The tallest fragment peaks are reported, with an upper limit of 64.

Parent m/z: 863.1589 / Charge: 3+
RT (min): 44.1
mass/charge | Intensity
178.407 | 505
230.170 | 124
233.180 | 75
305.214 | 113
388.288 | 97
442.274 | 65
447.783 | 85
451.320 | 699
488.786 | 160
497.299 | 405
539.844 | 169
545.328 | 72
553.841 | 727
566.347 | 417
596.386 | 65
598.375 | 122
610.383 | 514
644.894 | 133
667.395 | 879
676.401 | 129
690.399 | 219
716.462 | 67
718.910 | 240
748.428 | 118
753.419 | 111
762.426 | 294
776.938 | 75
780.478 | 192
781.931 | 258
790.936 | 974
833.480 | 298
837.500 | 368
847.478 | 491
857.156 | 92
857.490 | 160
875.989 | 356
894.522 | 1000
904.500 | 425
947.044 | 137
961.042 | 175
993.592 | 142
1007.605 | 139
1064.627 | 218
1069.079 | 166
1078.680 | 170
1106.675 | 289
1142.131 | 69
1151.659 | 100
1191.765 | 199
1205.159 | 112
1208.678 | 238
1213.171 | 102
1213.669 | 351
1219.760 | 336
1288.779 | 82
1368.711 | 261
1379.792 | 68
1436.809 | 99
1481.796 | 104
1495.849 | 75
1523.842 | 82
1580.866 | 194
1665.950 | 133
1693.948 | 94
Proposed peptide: [TMTpro]-HRPQVAIIC[Carbamidomethyl]GSGLGGLTDK[TMTpro] (firm)
Monoisotopic mass: 2586.4561 Da | Mass error: -0.5 ppm | Cleavages seen: 15 of 18 | From protein: Purine nucleoside phosphorylase (PNP, P00491) | Residues: 23-41 | Observed mass: 2586.455 Da | Stretches of unproven order: P3-A6
Marked peaks: 305.21 = whole tag | 442.27 = b1 | 451.32 = y1 | 488.79 = b6-NH3²⁺ | 497.30 = b6²⁺ | 545.33 = b7-NH3²⁺ | 553.84 = b7²⁺ | 566.35 = y2 | 598.38 = b2 | 610.38 = b8²⁺ | 667.40 = y3 | 690.40 = b9²⁺ | 718.91 = b10²⁺ | 753.42 = b11-H2O²⁺ | 762.43 = b11²⁺ | 780.48 = y4 | 781.93 = b12-H2O²⁺ | 790.94 = b12²⁺ | 837.50 = y5 | 847.48 = b13²⁺ | 857.16 = precursor-H2O³⁺ | 857.49 = precursor-NH3³⁺ | 875.99 = b14²⁺ | 894.52 = y6 | 904.50 = b15²⁺ | 961.04 = b16²⁺ | 993.59 = b6 | 1007.61 = y7 | 1064.63 = y8 | 1069.08 = b18²⁺ | 1078.68 = a7 | 1106.68 = b7 | 1151.66 = y9 | 1191.77 = a8 | 1208.68 = y10 | 1219.76 = b8 | 1368.71 = y11 | 1379.79 = b9 | 1436.81 = b10 | 1481.80 = y12 | 1495.85 = a11 | 1523.84 = b11 | 1580.87 = b12 | 1665.95 = a13 | 1693.95 = b13

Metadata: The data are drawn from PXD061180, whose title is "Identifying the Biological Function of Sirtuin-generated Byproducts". Sample from Homo sapiens. Sample conditions: strain: HCT116; material: cell lysate; extract: soluble fraction after 48-58 °C heat gradient; multiplexed treatments: water control, O-acetyl-ADP-ribose, ADP-ribose, nicotinamide, NAD, AMP (1 mM each). The proteins were cleaved with trypsin. MS2 spectra: HCD, acquired on Orbitrap Fusion Lumos.